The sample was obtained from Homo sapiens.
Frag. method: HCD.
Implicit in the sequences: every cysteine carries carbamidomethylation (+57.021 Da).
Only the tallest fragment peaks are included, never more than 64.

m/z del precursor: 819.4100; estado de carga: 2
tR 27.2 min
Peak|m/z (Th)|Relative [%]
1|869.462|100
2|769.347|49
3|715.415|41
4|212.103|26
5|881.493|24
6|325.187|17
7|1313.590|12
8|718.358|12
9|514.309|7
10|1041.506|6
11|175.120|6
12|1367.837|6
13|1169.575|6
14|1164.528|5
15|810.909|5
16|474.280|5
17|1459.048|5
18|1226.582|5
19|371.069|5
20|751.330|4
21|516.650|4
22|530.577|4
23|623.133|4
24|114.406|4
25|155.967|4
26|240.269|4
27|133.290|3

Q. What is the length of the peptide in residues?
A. It contains 16 residues.

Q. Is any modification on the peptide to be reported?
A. Negative.

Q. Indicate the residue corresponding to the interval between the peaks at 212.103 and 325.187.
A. The gap amounts to 113.084; the matching residue is leucine or isoleucine (L/I) at residue mass 113.084.

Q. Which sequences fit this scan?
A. PNLSGQGDPGSNPNKR (fairly confident)

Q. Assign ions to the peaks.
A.
mz,ion
175.120,y1
212.103,b2
325.187,b3
514.309,y4
751.330,b8-H2O
769.347,b8
869.462,y8
1041.506,y10
1169.575,y11
1226.582,y12

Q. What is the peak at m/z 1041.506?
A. The annotation at m/z 1041.506 is y10, which stands for the last 10 residues (GDPGSNPNKR), charge 1+.

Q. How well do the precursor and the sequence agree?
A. The mass error is +8.4 ppm, as the calculated m/z is 819.4031.

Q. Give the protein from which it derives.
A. Heterogeneous nuclear ribonucleoprotein L (HNRNPL, P14866), residues 288 to 303.

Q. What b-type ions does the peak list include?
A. b2, b3 and b8.